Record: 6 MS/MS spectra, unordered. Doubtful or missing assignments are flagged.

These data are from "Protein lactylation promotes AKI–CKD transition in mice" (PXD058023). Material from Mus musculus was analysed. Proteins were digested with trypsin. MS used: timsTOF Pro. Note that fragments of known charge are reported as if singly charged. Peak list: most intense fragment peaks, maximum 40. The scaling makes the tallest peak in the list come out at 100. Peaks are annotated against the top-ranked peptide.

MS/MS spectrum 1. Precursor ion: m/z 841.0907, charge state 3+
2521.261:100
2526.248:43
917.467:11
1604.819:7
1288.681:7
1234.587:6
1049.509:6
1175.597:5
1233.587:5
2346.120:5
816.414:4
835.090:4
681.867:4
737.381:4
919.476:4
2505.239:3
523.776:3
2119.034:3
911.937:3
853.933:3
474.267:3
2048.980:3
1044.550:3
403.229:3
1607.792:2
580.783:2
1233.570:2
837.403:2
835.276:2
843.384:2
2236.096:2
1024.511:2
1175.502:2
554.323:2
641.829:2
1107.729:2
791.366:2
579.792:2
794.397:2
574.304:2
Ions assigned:
2521.261: precursor
917.467: y8
1288.681: b10
1234.587: y11 iso1
1175.597: b9
1233.587: y11
816.414: y7
835.090: precursor-H2O 3+
737.381: b12 2+
2119.034: b18
474.267: y4
1044.550: b8
403.229: y3
2236.096: y19
1024.511: b17 2+
579.792: b9-NH3 2+
794.397: b13-NH3 2+
Sequence: REILGTC(+57.02)K(+86.04)MLGQMTDQVADLR, probability 0.35 / something unlisted, probability 0.65

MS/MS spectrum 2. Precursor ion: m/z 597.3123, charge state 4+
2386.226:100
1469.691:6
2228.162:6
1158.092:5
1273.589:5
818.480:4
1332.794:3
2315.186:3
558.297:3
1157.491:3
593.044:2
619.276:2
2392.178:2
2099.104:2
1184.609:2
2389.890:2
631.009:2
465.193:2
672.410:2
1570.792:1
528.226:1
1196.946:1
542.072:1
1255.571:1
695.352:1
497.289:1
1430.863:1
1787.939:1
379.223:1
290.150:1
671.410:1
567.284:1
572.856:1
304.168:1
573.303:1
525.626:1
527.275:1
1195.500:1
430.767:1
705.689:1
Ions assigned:
2386.226: precursor
1469.691: b12
2228.162: y18
1158.092: y19 2+
818.480: y7
2315.186: y19
619.276: b11-H2O 2+
2099.104: y17
631.009: y15 3+
528.226: b9 2+
1255.571: b11
1430.863: y12
671.410: y6
Sequence: ASEAHC(+57.02)HYVTVK(+86.04)VFADKLPK, probability 0.85 / something unlisted, probability 0.15
Modified residues: carbamidomethylation on C6 and hydroxyisobutyrylation on K12
Molecular formula: C108H168N28O31S
Theoretical neutral mass: 2385.2151 Da
Cleavages seen: 10 of 19
Order taken from the database: A4-H5, C6-Y8, T10-V11, A15-K20

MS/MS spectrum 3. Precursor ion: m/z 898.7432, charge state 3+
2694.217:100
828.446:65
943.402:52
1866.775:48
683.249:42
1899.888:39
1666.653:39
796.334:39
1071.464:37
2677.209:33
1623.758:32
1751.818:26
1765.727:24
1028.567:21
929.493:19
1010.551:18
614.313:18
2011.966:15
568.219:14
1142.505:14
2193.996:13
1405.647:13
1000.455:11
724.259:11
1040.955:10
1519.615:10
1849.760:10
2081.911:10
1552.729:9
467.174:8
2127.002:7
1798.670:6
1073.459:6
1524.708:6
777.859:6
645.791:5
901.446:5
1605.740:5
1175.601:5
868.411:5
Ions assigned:
2694.217: precursor
828.446: b7
943.402: y7
1866.775: y15
683.249: y5
1666.653: y13
796.334: y6
1071.464: y8
1623.758: b14
1751.818: b15
1765.727: y14
1028.567: b9
929.493: b8
1010.551: b9-H2O
614.313: b6
2011.966: b17
568.219: y4
1142.505: y9
2193.996: y17
1405.647: b12
1040.955: y16 2+
1519.615: y12
1849.760: y15-NH3
1552.729: b13
467.174: y3
2127.002: b18
1605.740: b14-H2O
1175.601: b10
Sequence: ATAEQLK(+86.04)TVM(+15.99)DDFAQFLDTC(+57.02)C(+57.02)K, probability 0.90
Modified residues: hydroxyisobutyrylation on K7, oxidation on M10, carbamidomethylation on C20 and carbamidomethylation on C21
Molecular formula: C114H180N28O41S3
Theoretical neutral mass: 2693.2023 Da
Cleavages seen: 14 of 21
Order taken from the database: A1-Q5, C20-K22

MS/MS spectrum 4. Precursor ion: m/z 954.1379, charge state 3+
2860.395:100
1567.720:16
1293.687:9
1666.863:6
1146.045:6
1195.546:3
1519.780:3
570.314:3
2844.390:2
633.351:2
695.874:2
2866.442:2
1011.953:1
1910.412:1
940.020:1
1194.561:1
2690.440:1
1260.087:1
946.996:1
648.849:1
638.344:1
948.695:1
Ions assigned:
2860.395: precursor
1567.720: y12
1293.687: b11
1666.863: b14
1146.045: y18 2+
1519.780: b13
570.314: b5
695.874: b12 2+
1194.561: y9
638.344: b11-H2O 2+
Sequence: LDLDLPVQHYVPEFPEK(+86.04)EYEGEK, probability 0.35 / something unlisted, probability 0.65

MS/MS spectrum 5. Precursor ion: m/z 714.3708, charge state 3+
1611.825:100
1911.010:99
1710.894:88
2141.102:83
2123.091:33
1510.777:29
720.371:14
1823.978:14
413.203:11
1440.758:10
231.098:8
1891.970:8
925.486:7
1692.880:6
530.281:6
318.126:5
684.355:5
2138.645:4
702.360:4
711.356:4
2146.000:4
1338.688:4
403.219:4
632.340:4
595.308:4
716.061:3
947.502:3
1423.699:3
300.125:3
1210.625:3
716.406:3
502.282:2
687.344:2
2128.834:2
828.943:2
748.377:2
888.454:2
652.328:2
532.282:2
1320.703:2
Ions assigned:
1611.825: y13
1911.010: y16
1710.894: y14
2141.102: precursor
1510.777: y12
720.371: y11 2+
1823.978: y15
413.203: b4-H2O
231.098: b2
925.486: y7
1692.880: y14-H2O
530.281: b5
318.126: b3
684.355: b7-H2O
702.360: b7
711.356: y6
1338.688: y10
947.502: y16-NH3 2+
1210.625: y9
Sequence: TESIVTATQWVK(+86.04)EHVGNR, probability 0.90
Modified residues: hydroxyisobutyrylation on K12
Molecular formula: C93H149N27O31
Theoretical neutral mass: 2140.0913 Da
Cleavages seen: 10 of 17
Order taken from the database: T1-E2, W10-V11, E13-R18

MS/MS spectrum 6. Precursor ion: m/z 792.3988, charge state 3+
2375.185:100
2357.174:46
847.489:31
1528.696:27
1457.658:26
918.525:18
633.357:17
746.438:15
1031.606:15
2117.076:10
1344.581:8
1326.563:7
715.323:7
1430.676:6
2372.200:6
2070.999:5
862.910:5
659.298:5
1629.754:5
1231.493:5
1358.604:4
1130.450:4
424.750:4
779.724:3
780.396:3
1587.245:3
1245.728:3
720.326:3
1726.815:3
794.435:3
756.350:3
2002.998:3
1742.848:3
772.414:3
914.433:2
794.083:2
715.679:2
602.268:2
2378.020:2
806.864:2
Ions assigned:
2375.185: precursor
847.489: y7
1528.696: b14
1457.658: b13
918.525: y8
633.357: y5
746.438: y6
1031.606: y9
1344.581: b12
1326.563: b12-H2O
2070.999: b18
862.910: b16-H2O 2+
1629.754: b15
1231.493: b11
1130.450: b10
1245.728: y11
720.326: b13-H2O 2+
2002.998: y18
1742.848: b16
Sequence: VC(+57.02)IDSEHSSDTLLATLNK(+86.04)TGK, probability 0.40 / something unlisted, probability 0.60